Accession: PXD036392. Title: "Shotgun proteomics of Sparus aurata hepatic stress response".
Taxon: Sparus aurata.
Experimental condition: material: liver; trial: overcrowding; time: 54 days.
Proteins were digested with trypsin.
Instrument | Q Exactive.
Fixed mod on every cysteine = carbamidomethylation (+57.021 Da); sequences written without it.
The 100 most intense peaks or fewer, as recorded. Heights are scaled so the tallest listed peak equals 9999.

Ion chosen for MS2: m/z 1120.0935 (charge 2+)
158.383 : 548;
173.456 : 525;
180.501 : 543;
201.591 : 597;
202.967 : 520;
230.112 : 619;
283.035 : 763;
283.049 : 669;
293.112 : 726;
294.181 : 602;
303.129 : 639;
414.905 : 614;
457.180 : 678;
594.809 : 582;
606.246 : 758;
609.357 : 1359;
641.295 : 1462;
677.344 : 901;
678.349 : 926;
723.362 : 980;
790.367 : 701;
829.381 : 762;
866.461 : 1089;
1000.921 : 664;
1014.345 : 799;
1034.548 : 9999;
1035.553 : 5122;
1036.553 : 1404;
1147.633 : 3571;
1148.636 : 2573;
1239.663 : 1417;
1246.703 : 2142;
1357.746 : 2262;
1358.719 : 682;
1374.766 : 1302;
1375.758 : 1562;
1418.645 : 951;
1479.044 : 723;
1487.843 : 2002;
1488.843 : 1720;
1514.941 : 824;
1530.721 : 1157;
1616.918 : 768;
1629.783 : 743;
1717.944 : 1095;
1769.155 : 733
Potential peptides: {"GYSNTTQIQVLPAGAETTLFK": "90%"}
Mods: none
Elemental formula: C100H159N25O33
Calculated mass: 2238.1532 Da
Mass error: +8.6 ppm
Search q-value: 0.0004
Source protein: Scinderin like b (scinlb, A0A671XT38)
Taxon: Sparus aurata
Precursor neutral mass: 2238.172 Da
Matched peaks: int TQ (230.112), y2 (294.181), int SNT (303.129), b6-H2O (606.246), y5 (609.357), y8 (866.461), y10 (1034.548), y10 M+1 (1035.553), y10 M+2 (1036.553), y11 (1147.633), y11 M+1 (1148.636), y12 (1246.703), y13-NH3 (1357.746), y13 (1374.766), y13 M+1 (1375.758), y14 (1487.843), y14 M+1 (1488.843)